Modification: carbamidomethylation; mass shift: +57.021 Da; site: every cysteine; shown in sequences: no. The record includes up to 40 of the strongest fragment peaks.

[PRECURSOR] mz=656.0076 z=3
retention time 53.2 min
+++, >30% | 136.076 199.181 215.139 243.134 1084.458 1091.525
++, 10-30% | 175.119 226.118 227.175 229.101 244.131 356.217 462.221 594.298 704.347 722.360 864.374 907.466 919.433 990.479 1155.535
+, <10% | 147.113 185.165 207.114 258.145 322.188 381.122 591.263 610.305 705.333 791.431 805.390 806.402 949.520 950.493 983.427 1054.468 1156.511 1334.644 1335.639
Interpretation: LELLVDKTANM[+15.9949]QGNTFR
Certainty: 0.99
Modifications: oxidation on M11 | Formula: C84H140N24O28S
Labelled peaks: 175.119 y1; 199.181 int. LL-CO; 215.139 a2; 227.175 int. LL; 243.134 b2; 244.131 int. DK; 322.188 y2; 356.217 b3; 594.298 y5; 704.347 y6-H2O; 705.333 y6-NH3; 722.360 y6; 805.390 y7-CH4SO; 919.433 y8-CH4SO; 983.427 y8; 990.479 y9-CH4SO; 1054.468 y9; 1091.525 y10-CH4SO; 1155.535 y10; 1334.644 y12-CH4SO

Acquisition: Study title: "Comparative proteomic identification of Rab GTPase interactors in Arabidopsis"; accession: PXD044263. Organism of origin: Arabidopsis thaliana. Recorded for this sample: strain: Col-0; material: roots; treatment: naphthyl acetic acid; dose: 5 µM; time: 3 days after treatment (17 days growth); medium: 0.3x Murashige and Skoog, 1% sucrose, liquid; extract: anti-GFP co-immunoprecipitation of crosslinked microsomes. Peptides were generated by digestion with trypsin. Recorded on Q Exactive.